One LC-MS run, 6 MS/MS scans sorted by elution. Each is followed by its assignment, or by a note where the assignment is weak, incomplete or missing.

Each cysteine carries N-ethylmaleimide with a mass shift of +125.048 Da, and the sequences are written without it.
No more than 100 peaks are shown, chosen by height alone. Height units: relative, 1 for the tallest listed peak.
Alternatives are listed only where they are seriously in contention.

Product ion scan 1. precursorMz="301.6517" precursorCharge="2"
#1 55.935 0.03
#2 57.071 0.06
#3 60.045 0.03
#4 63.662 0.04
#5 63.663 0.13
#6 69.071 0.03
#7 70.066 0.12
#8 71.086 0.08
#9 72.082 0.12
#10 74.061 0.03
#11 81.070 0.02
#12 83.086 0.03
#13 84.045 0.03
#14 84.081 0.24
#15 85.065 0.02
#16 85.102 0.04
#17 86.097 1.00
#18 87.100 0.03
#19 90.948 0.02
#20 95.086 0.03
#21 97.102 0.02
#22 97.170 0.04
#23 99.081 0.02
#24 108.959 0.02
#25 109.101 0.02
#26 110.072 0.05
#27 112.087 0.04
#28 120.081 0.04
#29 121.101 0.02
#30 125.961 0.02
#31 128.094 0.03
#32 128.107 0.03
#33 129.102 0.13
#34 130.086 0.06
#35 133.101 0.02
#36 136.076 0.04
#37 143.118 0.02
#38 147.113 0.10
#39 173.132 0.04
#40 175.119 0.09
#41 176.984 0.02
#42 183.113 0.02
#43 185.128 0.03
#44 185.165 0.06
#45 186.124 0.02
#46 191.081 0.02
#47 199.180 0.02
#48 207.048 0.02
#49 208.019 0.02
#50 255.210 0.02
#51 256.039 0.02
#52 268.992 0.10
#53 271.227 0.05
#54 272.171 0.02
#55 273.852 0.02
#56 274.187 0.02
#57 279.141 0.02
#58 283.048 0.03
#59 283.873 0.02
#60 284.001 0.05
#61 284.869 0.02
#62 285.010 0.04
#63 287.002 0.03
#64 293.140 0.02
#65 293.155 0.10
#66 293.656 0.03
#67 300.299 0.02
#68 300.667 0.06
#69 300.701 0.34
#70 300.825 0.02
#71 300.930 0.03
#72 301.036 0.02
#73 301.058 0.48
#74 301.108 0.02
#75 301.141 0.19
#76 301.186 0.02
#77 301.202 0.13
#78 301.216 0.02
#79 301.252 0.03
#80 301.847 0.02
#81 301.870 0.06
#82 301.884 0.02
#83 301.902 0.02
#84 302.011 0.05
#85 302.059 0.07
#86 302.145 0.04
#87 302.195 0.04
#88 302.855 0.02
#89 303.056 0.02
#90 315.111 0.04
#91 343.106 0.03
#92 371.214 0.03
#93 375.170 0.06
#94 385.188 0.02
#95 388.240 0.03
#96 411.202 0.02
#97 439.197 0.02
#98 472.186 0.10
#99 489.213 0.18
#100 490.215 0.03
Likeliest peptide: not identified

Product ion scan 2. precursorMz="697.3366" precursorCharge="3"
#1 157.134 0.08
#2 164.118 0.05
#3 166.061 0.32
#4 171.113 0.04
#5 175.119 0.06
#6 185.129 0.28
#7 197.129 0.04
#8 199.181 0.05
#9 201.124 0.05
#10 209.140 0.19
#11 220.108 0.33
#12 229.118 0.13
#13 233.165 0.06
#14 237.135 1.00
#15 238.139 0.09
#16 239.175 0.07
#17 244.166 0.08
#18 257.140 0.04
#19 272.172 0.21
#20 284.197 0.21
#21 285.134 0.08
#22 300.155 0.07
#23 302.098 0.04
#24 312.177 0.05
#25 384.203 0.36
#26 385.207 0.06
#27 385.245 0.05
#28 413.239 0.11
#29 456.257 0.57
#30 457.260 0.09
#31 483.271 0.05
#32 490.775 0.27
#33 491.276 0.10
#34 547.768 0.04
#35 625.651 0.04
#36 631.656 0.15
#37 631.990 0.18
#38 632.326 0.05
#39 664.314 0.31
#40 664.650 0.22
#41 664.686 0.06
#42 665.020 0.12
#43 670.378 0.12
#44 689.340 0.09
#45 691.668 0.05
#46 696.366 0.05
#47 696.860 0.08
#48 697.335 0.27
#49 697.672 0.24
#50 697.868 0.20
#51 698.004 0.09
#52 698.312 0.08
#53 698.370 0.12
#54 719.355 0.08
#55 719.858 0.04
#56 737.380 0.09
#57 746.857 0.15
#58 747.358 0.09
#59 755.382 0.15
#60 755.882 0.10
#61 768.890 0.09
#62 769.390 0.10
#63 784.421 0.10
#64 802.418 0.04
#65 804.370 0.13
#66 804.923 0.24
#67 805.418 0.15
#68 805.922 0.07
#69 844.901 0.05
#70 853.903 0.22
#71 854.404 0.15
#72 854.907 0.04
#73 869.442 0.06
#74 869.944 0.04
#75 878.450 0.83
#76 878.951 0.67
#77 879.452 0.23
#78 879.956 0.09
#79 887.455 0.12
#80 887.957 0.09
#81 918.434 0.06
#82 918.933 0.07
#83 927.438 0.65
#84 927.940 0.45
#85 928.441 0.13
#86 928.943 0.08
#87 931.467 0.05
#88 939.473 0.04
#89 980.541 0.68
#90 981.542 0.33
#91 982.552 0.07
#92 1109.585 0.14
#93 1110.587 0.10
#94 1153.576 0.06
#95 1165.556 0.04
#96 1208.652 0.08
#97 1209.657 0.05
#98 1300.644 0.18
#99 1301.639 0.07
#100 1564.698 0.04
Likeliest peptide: no reliable match
A peptide near this m/z would explain some peaks: IAVEPVNPSELPK (2+, m/z 696.89): b(2) 185.129, y(2) 244.166, b(3) 284.197, b(4) 413.239, y(6) 670.378, y(7) 784.421, y(9) 980.541, y(10) 1109.585, y(11) 1208.652

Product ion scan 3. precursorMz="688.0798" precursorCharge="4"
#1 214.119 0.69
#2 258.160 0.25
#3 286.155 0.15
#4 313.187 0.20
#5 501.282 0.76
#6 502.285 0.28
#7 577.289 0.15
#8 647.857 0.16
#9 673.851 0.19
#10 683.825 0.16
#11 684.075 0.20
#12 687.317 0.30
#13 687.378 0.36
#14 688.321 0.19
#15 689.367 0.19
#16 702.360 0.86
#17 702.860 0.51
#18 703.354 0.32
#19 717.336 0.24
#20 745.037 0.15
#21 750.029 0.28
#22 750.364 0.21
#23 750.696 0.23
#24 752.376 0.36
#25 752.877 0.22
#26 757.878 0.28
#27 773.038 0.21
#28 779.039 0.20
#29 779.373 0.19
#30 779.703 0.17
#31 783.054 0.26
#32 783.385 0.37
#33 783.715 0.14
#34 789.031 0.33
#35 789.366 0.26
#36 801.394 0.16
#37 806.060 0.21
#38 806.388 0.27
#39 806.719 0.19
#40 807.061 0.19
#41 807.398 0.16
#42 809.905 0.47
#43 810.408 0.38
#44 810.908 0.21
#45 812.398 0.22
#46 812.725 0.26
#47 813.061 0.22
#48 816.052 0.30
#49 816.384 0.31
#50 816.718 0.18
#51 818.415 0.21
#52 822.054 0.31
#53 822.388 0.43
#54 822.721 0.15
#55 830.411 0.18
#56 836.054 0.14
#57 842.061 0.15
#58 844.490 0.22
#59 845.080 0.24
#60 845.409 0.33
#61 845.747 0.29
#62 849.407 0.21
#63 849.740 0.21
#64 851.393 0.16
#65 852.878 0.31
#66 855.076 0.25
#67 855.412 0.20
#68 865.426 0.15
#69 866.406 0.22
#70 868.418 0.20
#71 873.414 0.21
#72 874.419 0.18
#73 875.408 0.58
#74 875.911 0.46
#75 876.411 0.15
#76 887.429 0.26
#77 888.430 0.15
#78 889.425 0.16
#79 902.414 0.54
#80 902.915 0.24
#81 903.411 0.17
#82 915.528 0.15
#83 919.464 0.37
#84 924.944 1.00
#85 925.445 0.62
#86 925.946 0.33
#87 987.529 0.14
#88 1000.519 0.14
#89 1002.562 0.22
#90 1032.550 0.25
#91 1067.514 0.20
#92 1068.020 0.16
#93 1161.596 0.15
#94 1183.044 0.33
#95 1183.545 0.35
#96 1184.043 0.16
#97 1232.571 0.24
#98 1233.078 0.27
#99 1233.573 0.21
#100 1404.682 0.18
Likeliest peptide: not identified

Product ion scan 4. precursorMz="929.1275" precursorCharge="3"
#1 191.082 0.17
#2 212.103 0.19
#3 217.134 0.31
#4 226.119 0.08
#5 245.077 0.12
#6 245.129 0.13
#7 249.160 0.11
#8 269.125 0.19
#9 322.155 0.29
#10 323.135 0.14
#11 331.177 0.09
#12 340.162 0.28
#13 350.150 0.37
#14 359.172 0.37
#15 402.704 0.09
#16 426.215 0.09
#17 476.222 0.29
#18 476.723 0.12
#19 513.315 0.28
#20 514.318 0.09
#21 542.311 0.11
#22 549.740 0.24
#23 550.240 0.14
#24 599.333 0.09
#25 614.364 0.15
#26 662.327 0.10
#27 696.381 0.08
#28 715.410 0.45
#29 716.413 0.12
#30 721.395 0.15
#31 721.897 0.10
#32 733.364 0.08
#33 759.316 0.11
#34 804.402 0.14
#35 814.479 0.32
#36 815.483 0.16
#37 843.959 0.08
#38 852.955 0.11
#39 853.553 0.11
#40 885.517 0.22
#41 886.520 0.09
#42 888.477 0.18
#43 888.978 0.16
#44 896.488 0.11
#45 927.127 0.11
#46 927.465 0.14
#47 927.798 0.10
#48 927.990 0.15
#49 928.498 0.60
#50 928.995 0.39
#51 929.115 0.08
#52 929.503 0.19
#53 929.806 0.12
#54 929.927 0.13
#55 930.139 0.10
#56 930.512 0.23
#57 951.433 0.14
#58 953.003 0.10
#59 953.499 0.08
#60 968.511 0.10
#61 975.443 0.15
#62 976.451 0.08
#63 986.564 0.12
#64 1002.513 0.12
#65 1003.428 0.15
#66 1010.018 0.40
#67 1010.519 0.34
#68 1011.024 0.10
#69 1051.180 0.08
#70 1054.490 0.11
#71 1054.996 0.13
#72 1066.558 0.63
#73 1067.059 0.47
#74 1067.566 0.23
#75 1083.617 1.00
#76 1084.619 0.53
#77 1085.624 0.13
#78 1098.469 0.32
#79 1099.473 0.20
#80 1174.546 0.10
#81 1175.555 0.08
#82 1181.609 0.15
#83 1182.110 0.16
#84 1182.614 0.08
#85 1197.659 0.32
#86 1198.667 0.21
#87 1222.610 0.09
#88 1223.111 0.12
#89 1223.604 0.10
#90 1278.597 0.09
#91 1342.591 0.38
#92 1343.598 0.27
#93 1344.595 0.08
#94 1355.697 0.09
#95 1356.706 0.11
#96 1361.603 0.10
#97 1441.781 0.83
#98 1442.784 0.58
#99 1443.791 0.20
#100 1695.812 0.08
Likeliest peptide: no confident match

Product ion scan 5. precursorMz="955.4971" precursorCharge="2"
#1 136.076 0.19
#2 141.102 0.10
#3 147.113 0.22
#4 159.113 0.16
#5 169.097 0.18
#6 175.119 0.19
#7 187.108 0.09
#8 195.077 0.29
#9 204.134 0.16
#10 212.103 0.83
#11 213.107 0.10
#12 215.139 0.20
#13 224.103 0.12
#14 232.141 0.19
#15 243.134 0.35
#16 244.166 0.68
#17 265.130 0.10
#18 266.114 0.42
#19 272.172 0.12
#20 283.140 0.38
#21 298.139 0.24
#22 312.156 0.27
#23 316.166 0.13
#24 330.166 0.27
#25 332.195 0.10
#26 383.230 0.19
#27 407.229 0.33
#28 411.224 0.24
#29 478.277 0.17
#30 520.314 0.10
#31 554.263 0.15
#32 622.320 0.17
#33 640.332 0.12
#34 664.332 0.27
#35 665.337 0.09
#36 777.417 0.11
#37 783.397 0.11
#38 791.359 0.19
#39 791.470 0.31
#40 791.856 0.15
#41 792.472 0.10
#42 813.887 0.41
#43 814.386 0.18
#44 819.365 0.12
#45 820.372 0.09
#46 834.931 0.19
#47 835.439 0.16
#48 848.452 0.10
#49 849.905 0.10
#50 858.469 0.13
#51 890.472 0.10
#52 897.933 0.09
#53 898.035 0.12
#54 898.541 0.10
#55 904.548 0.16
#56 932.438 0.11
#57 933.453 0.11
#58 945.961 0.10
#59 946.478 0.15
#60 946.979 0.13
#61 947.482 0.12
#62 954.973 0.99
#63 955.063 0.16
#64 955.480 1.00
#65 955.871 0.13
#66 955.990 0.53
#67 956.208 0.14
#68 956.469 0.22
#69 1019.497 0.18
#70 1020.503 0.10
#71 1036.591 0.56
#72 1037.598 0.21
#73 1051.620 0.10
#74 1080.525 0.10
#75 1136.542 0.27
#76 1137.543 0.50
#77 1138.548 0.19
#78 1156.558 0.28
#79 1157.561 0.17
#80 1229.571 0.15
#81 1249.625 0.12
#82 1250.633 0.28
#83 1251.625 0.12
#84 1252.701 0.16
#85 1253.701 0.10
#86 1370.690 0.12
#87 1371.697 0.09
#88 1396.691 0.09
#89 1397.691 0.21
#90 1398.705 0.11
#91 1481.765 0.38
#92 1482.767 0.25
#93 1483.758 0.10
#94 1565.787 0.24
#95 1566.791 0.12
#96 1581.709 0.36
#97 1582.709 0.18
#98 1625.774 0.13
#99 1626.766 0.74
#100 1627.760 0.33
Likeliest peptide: none found

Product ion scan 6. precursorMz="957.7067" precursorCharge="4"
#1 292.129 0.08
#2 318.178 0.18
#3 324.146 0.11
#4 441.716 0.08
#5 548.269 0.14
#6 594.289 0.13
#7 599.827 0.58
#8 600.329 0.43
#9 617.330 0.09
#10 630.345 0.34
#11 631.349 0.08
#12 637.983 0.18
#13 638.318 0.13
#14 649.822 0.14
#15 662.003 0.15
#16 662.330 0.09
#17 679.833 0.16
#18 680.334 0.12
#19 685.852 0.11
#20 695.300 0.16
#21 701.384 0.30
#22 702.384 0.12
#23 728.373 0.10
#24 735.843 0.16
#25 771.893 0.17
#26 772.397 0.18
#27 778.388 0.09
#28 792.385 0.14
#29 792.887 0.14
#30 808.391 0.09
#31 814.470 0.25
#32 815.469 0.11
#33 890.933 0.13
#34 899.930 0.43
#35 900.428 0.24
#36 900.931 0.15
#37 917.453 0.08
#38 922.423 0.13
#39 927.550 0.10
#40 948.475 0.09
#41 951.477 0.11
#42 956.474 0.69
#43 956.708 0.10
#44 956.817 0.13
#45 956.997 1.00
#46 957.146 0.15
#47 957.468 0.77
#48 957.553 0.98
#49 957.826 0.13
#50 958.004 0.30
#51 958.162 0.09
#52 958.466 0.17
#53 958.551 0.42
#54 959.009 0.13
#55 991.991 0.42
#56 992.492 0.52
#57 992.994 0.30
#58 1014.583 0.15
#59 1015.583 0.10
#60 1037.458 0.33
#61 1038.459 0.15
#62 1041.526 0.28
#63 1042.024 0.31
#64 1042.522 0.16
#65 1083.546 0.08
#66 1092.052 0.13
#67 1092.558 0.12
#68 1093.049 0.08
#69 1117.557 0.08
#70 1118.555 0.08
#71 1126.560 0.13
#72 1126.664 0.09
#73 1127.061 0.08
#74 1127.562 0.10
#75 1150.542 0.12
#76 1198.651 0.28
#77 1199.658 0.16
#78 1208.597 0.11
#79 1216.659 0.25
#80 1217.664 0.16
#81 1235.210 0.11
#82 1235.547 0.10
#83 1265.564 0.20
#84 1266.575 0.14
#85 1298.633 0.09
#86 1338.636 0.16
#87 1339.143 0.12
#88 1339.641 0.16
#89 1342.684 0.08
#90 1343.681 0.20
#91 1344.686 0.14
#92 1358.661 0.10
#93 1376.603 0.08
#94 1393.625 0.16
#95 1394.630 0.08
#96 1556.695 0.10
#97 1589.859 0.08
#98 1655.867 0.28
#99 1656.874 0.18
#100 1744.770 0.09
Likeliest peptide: no confident match

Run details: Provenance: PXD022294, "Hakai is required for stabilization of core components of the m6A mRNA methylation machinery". In terms of species, the sample is from Drosophila melanogaster. The protein sample was treated with trypsin for digestion. The peptide ions were fragmented by HCD; the mass spectrometer was Q Exactive Plus.